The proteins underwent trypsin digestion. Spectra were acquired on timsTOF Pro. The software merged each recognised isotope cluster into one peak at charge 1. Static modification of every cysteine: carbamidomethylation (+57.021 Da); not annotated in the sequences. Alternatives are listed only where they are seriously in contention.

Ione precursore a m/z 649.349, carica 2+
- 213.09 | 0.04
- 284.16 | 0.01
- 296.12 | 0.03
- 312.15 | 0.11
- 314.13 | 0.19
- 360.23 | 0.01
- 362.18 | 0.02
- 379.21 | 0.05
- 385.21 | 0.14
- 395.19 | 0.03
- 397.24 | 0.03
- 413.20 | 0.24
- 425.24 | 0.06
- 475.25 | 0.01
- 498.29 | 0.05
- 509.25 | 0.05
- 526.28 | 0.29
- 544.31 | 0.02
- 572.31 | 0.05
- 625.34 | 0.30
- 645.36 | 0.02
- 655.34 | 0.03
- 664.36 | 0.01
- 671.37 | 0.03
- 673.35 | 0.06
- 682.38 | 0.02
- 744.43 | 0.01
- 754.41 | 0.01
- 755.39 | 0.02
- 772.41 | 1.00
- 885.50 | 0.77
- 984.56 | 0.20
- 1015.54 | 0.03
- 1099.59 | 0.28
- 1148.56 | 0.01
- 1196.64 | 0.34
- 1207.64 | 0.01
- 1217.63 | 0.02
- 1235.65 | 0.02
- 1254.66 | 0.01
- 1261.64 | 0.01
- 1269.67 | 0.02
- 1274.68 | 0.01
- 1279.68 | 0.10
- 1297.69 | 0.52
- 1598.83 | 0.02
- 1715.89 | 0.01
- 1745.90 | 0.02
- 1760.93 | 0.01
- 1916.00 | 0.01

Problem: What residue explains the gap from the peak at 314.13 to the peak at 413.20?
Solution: Difference 99.07, in line with valine (V) (residue mass 99.07).

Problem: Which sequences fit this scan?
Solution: {"TPDVIFVFGFR": "confident, 99%"}

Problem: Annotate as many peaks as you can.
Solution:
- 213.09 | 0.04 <int PD>
- 284.16 | 0.01 <?>
- 296.12 | 0.03 <b3-H2O>
- 312.15 | 0.11 <int PDV>
- 314.13 | 0.19 <b3>
- 360.23 | 0.01 <int VIF>
- 362.18 | 0.02 <y3-NH3>
- 379.21 | 0.05 <y3>
- 385.21 | 0.14 <a4>
- 395.19 | 0.03 <b4-H2O>
- 397.24 | 0.03 <?>
- 413.20 | 0.24 <b4>
- 425.24 | 0.06 <int PDVI>
- 475.25 | 0.01 <int DVIF>
- 498.29 | 0.05 <?>
- 509.25 | 0.05 <y4-NH3>
- 526.28 | 0.29 <?>
- 544.31 | 0.02 <?>
- 572.31 | 0.05 <int PDVIF>
- 625.34 | 0.30 <y5>
- 645.36 | 0.02 <a6>
- 655.34 | 0.03 <b6-H2O>
- 664.36 | 0.01 <?>
- 671.37 | 0.03 <int PDVIFV>
- 673.35 | 0.06 <b6>
- 682.38 | 0.02 <?>
- 744.43 | 0.01 <?>
- 754.41 | 0.01 <b7-H2O>
- 755.39 | 0.02 <y6-NH3>
- 772.41 | 1.00 <?>
- 885.50 | 0.77 <y7>
- 984.56 | 0.20 <y8>
- 1015.54 | 0.03 <?>
- 1099.59 | 0.28 <y9>
- 1148.56 | 0.01 <?>
- 1196.64 | 0.34 <y10>
- 1207.64 | 0.01 <?>
- 1217.63 | 0.02 <?>
- 1235.65 | 0.02 <?>
- 1254.66 | 0.01 <?>
- 1261.64 | 0.01 <?>
- 1269.67 | 0.02 <?>
- 1274.68 | 0.01 <?>
- 1279.68 | 0.10 <?>
- 1297.69 | 0.52 <parent>
- 1598.83 | 0.02 <?>
- 1715.89 | 0.01 <?>
- 1745.90 | 0.02 <?>
- 1760.93 | 0.01 <?>
- 1916.00 | 0.01 <?>